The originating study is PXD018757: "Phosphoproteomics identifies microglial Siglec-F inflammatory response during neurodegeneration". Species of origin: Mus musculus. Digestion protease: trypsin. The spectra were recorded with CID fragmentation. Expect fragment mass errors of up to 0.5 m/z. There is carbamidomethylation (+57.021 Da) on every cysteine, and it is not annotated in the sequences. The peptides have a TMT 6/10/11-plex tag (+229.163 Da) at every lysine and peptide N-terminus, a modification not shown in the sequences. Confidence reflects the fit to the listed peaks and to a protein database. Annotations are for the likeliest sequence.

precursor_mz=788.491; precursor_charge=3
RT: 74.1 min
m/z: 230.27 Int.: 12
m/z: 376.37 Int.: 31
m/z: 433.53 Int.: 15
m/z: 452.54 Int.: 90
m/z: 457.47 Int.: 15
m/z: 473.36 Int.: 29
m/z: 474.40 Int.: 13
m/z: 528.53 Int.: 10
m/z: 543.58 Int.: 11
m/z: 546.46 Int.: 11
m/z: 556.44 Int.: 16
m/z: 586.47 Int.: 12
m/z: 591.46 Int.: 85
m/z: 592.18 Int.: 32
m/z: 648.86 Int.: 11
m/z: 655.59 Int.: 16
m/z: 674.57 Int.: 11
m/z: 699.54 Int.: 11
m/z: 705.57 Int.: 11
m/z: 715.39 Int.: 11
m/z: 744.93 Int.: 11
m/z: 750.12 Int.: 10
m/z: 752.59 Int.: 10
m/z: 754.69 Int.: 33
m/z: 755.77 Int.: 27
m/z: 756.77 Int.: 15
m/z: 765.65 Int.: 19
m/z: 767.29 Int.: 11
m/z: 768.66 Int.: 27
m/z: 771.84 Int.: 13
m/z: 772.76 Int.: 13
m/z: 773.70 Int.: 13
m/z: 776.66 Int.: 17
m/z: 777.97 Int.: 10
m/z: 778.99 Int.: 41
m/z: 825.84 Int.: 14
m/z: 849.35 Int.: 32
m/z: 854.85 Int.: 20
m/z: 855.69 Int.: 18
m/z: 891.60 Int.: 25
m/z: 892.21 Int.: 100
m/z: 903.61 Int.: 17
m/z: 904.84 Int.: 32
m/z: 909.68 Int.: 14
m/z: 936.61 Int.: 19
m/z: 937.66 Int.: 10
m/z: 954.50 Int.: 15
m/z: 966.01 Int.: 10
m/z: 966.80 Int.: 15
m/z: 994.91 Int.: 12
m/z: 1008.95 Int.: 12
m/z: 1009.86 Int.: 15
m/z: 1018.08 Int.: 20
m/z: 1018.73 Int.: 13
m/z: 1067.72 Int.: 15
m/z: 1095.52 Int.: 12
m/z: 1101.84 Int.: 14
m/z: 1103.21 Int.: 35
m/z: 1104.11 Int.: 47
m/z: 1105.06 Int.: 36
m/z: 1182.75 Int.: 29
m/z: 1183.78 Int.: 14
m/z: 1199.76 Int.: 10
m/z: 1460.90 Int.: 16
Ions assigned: [(376.37, "y1 +K"), (433.53, "y2 +G"), (546.46, "y3 +I"), (903.61, "y4 +K"), (452.54, "y4++"), (1018.73, "y5 +D"), (648.86, "y7++ +DY"), (705.57, "y8++ +L"), (904.84, "y12++"), (1018.08, "y14++ +QV"), (457.47, "b2 +VQ"), (556.44, "b3 +V"), (655.59, "b4 +V"), (754.69, "b5 +V"), (1067.72, "b8 +TVL"), (1182.75, "b9 +D"), (592.18, "b9++"), (1460.90, "b11 +YD"), (909.68, "b12++ +K"), (966.01, "b13++ +I"), (994.91, "b14++ +G"), (528.53, "a3 or y3-H2O"), (954.50, "y13++ or b7"), (1183.78, "b9 13C")]
Peptide: VQVVVTVLDYDKIGK [tentative]; or VQVVVTVLDYDKLGK [tentative]
Leucine and isoleucine cannot be told apart here.
Neutral mass: 2362.451 Da